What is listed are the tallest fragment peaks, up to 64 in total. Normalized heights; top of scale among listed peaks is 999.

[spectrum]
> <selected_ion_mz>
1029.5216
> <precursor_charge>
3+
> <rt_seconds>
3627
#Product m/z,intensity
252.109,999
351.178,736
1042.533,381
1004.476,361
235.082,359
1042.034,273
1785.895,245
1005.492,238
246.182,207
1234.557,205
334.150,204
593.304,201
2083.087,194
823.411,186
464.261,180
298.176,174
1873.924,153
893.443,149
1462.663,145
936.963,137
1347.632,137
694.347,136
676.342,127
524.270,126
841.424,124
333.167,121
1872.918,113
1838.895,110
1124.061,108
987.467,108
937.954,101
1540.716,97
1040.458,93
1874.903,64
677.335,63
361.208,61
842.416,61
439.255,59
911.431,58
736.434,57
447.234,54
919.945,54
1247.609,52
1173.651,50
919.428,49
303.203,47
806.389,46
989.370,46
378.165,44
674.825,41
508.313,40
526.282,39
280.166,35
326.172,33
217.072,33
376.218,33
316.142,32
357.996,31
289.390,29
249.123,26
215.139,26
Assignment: NHVLETFYPISPIIDLH(cam)EC(cam)NIYDVK
Assignment confidence: highly likely
Error: +6.8 ppm | Share of listed intensity explained: 83% | Neutral mass: 3085.543 Da
Matched peaks:
- b2-NH3, 235.082
- y2, 246.182
- int TF, 249.123
- b2, 252.109
- int PIS-H2O, 280.166
- int PIS, 298.176
- b3-H2O, 333.167
- b3-NH3, 334.150
- b3, 351.178
- y3, 361.208
- int ETF, 378.165
- int PIID, 439.255
- b4-NH3, 447.234
- b4, 464.261
- int PISPI, 508.313
- y4, 524.270
- b5, 593.304
- b6-H2O, 676.342
- b6-NH3, 677.335
- b6, 694.347
- b7-H2O, 823.411
- b7, 841.424
- y14++, 893.443
- y7, 911.431
- y15++, 936.963
- b8-NH3, 987.467
- b8, 1004.476
- y8, 1040.458
- y17++, 1042.034
- y17++ isotope, 1042.533
- y9, 1234.557
- y20++, 1247.609
- y10, 1347.632
- y11, 1462.663
- y14, 1785.895
- y15, 1872.918
- y15 isotope, 1873.924
- y17, 2083.087

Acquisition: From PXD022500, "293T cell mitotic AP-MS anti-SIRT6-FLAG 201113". Organism: Homo sapiens. The study asks how SIRT6 and the anaphase-promoting complex (APC/C) regulate each other during mitosis. HEK293T cells stably expressing FLAG-tagged SIRT6 or an empty vector were arrested in mitosis with paclitaxel, and anti-FLAG immunoprecipitates were analysed by affinity purification mass spectrometry to find SIRT6 interaction partners. The sample: strain: HEK293T; material: cells; treatment: paclitaxel (mitotic arrest); time: mitosis; medium: DMEM with 10% fetal bovine serum; extract: anti-FLAG immunoprecipitation, in-gel digest. Peptides were generated by digestion with trypsin. These are HCD spectra acquired on Q Exactive HF.